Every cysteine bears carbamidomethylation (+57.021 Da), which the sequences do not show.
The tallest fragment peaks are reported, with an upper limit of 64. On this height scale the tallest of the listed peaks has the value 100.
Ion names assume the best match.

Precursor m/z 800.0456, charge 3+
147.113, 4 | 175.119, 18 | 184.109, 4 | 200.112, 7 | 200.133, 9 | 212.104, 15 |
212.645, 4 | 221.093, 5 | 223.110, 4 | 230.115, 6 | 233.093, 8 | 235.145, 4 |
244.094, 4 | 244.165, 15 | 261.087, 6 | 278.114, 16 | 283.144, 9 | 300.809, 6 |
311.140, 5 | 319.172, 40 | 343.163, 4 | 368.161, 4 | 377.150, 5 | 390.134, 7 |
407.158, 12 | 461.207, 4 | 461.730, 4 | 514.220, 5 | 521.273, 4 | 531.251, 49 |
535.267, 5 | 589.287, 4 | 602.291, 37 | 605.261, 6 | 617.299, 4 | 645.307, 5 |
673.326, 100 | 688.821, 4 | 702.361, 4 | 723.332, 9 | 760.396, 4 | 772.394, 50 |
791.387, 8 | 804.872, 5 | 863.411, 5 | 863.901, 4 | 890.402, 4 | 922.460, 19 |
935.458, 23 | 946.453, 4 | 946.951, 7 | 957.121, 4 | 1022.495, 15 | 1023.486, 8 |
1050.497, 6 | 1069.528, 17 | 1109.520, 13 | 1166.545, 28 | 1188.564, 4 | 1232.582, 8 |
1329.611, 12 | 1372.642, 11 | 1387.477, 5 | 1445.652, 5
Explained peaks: 175.119 (y1); 221.093 (internal GY); 283.144 (internal YF-CO); 311.140 (internal YF); 319.172 (y3); 368.161 (internal GYF); 461.730 (b8^2+); 514.220 (y5-NH3); 531.251 (y5); 535.267 (b9^2+); 589.287 (b5); 602.291 (y6); 645.307 (b11^2+); 673.326 (y7); 688.821 (b12^2+); 702.361 (b6); 723.332 (b13-H2O^2+); 772.394 (y8); 804.872 (b14-H2O^2+); 863.411 (b15^2+); 890.402 (b16-NH3^2+); 922.460 (b8); 935.458 (y9); 1022.495 (y10); 1069.528 (b9); 1109.520 (y11); 1166.545 (y12); 1232.582 (b10); 1329.611 (y13); 1445.652 (b13-H2O)
Proposed sequence: KAHHDLGYFYGSSYVAAPDGSR
Probability: 0.99
Chemical formula: C108H152N30O33; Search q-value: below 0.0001; Observed mass: 2397.115 Da; Residues whose order the peaks leave open: K1-D5, G7-Y8, P18-D19, G20-S21

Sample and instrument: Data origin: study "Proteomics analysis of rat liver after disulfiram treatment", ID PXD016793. The sample analysed here came from Rattus norvegicus. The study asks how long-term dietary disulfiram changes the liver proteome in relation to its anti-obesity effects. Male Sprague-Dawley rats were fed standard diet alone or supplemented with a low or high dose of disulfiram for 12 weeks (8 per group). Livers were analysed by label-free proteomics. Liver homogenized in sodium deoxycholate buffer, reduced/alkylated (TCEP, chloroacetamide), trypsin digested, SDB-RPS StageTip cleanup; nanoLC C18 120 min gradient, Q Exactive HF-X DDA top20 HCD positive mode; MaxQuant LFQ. Sample conditions: strain: Sprague-Dawley; material: liver; treatment: none (standard diet alone); dose: 0 mg/kg body weight; medium: standard diet; time: 12 weeks. Protein digestion was performed with trypsin. Fragmentation method: HCD.